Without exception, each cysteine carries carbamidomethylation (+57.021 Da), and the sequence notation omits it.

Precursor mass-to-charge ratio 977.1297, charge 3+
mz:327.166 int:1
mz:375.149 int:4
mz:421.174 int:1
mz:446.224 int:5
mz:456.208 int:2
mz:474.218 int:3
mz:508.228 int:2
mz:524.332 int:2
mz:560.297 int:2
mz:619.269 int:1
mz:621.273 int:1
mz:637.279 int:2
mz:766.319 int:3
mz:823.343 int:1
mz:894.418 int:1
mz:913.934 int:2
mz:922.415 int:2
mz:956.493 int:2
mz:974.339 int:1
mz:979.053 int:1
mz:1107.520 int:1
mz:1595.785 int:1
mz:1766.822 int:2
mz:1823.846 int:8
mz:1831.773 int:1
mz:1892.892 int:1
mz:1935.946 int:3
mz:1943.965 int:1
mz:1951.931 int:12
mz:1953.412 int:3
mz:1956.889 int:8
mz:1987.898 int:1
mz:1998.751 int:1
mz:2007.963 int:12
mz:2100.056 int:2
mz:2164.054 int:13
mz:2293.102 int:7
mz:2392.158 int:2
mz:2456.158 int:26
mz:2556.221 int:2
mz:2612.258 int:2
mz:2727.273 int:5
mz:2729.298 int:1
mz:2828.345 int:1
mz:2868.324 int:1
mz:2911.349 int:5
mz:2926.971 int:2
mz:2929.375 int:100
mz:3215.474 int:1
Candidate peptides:
* TTDGVYEGVAIGGDRYPGSTFM(+15.99)DHVLR, 0.90
Chemical formula: C127H193N35O43S | Monoisotopic mass: 2928.3712 Da | Mass error: -1.3 ppm | Explained intensity: 78% | Bond coverage: 12 of 26 | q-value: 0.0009 | From protein: ATP-citrate synthase (Acly, Q91V92) | Residues: 667-693 | Organism: Mus musculus | Observed mass: 2928.367 Da | Residues whose order the peaks leave open: A10-I11, G13-D23, H24-R27
Fragment ions:
  375.149 b4
  446.224 a5
  456.208 b5-H2O
  474.218 b5
  524.332 y4
  619.269 b6-H2O
  637.279 b6
  766.319 b7
  823.343 b8
  894.418 a9
  922.415 b9
  1766.822 y15
  1823.846 y16
  1943.965 y18-CH4SO
  2007.963 y18
  2100.056 y20-CH4SO
  2164.054 y20
  2293.102 y21
  2392.158 y22-CH4SO
  2456.158 y22
  2612.258 y24
  2727.273 y25
  2828.345 y26
  2929.375 precursor

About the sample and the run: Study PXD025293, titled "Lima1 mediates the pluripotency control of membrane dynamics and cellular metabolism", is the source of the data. The sample was taken from Mus musculus. Peptides were produced with trypsin as the protease. The experiment used timsTOF Pro as its mass spectrometer. These are deconvoluted peaks, so an ion of higher charge, the precursor included, can appear at its 1+ m/z.